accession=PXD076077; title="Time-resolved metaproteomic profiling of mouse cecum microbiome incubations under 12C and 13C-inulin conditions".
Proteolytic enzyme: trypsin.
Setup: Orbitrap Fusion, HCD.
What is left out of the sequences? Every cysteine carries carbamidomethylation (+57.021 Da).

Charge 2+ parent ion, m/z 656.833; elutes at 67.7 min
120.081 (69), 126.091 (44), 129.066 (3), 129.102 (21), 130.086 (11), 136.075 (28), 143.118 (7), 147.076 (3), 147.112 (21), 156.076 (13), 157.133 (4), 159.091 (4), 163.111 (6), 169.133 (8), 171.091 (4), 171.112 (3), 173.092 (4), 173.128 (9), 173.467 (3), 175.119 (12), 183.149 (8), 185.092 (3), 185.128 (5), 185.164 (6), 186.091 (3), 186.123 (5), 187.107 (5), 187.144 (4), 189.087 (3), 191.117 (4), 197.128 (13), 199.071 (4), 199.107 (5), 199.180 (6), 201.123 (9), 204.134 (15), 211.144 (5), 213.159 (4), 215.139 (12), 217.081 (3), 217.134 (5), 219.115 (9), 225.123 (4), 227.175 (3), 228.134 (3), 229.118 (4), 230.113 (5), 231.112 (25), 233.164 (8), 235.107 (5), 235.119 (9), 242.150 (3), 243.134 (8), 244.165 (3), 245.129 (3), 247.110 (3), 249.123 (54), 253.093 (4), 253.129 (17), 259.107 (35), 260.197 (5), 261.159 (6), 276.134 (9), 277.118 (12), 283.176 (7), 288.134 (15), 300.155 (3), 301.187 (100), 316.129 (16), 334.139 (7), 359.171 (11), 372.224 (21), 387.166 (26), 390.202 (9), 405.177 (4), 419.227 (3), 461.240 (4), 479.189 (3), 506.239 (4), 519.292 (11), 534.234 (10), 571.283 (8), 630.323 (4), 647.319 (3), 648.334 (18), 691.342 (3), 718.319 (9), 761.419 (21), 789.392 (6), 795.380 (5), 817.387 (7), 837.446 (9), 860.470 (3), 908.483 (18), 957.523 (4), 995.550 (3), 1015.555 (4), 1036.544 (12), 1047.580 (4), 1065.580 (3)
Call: EFGAFIEFAPGK - 95%
Mods: none
Bond coverage: 10 of 11
Neutral mass: 1311.651 Da
Peak annotations: imm(F) (120.081), int(GA) (129.066), y1-H2O (129.102), y1-NH3 (130.086), y1 (147.112), y2-H2O (186.123), y2-NH3 (187.107), y2 (204.134), int(IE-CO) (215.139), int(IE-H2O) (225.123), int(FI-CO) (233.164), int(IE) (243.134), a2 (249.123), b2-H2O (259.107), int(FI) (261.159), int(FGA) (276.134), b2 (277.118), y3-H2O (283.176), y3 (301.187), b3-H2O (316.129), b3 (334.139), y4 (372.224), b4-H2O (387.166), int(FIE) (390.202), b4 (405.177), int(AFIE) (461.240), y5 (519.292), b5-H2O (534.234), y6-H2O (630.323), b6-H2O (647.319), y6 (648.334), y7 (761.419), y8 (908.483), y10 (1036.544)